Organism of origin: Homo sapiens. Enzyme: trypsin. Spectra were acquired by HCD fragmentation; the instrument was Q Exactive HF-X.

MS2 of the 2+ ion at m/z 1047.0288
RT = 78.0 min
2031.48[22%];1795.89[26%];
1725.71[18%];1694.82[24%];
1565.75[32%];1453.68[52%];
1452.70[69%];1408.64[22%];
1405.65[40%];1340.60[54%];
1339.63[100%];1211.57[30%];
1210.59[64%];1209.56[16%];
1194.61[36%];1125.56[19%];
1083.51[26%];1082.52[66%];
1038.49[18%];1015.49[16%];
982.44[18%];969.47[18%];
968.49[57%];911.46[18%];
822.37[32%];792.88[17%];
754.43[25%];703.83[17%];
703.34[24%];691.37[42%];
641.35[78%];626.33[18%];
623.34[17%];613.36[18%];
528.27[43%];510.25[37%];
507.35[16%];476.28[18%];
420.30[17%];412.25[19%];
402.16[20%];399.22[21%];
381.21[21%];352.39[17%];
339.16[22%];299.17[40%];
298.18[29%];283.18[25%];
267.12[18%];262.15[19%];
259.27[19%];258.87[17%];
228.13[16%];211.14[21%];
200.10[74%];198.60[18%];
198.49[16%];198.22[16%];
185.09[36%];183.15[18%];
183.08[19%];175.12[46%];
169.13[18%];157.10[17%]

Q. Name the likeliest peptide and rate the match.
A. SPITELLEQNGGYGSATLSR (very strong)

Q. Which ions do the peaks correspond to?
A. 157.10 a2, 175.12 y1, 183.15 int PI-CO, 185.09 b2, 211.14 int PI, 262.15 y2, 298.18 b3, 381.21 b4-H2O, 399.22 b4, 476.28 y4, 510.25 b5-H2O, 528.27 b5, 613.36 a6, 623.34 b6-H2O, 641.35 b6, 691.37 y7, 754.43 b7, 911.46 y9, 968.49 y10, 1082.52 y11, 1210.59 y12, 1339.63 y13, 1452.70 y14, 1694.82 y16, 1795.89 y17

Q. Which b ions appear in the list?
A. b2, b3, b4, b5, b6 and b7.

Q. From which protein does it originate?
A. Cyclin-G-associated kinase (GAK, O14976), residues 326 to 345.

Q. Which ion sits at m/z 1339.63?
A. At m/z 1339.63 the ion is y13, which denotes the last 13 residues (EQNGGYGSATLSR), charge 1+.

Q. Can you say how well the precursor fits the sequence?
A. The calculated value is m/z 1047.0291, and the resulting error is -0.3 ppm.